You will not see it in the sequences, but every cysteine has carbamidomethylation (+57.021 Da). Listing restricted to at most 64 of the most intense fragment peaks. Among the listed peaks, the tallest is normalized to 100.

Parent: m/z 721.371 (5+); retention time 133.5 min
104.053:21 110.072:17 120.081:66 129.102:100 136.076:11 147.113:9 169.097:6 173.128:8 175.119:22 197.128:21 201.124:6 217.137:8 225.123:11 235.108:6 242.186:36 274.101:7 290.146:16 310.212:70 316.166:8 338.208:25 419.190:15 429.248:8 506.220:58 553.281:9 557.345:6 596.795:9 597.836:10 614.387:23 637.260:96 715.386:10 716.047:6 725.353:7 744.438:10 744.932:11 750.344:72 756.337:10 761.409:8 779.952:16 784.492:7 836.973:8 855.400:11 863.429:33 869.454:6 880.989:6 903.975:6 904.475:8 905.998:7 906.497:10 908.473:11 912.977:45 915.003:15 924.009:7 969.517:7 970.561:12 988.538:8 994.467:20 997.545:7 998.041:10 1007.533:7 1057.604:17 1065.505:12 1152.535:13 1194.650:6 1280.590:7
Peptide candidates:
  LKPAFIKPYGTVTAANSSFLTDGASAMLIMSEDR	very strong, 98%
Elemental formula: C160H256N40O50S2 | Intensity explained: 56% | Cleavages seen: 18 of 33 | Taxon: Mus musculus | Precursor neutral mass: 3601.819 Da | Order not fixed by the main ion series: L1-K2, P3-F5, I6-A14, L20-D22, G23-A24
Marked peaks: 104.053 [M immonium] | 120.081 [F immonium] | 136.076 [Y immonium] | 169.097 [int. PA] | 173.128 [int. TV-CO] | 175.119 [y1] | 197.128 [b4-NH3(2+)] | 201.124 [int. TV] | 235.108 [int. SF] | 242.186 [b2] | 274.101 [int. TDG] | 290.146 [y2] | 316.166 [int. PAF] | 419.190 [y3] | 429.248 [int. PAFI] | 506.220 [y4] | 557.345 [b5] | 637.260 [y5] | 744.438 [b14(2+)] | 750.344 [y6] | 779.952 [b15(2+)] | 836.973 [b16(2+)] | 863.429 [y7] | 915.003 [b18-H2O(2+)] | 924.009 [b18(2+)] | 988.538 [b19-H2O(2+)] | 994.467 [y8] | 997.545 [b19(2+)] | 998.041 [b19(2+) 13C] | 1065.505 [y9] | 1152.535 [y10] | 1280.590 [y12]

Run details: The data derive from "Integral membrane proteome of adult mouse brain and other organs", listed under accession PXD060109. Taxon: Mus musculus. Conditions of this sample: genotype: wild type; material: heart; extract: integral membrane fraction (carbonate-extracted); time: adult. Cleaved with trypsin.